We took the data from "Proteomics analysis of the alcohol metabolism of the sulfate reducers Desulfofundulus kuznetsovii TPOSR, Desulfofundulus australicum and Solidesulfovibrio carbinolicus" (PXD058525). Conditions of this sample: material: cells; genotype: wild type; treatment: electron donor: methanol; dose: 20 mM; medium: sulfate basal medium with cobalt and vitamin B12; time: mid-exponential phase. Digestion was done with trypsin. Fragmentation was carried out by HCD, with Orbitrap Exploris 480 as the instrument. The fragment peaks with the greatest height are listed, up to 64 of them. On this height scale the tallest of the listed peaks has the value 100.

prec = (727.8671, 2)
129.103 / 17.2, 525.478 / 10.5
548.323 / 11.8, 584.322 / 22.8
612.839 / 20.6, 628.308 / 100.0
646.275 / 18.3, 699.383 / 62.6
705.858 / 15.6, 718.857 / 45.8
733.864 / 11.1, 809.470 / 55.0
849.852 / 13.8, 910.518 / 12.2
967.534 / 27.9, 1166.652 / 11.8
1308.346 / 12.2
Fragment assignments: 548.32 (y10^2); 584.32 (y5); 612.84 (y11^2); 646.28 (b6); 718.86 (parent-H2O^2); 809.47 (y7); 910.52 (y8); 967.53 (y9)
Best hit: DDEKGTPKPNPTR, probability 99%
Modified residues: none; Formula: C60H99N19O23; Matched intensity: 46%; Cleavages seen: 6 of 12; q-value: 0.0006; Observed mass: 1453.720 Da; Termini: one end was not made by the enzyme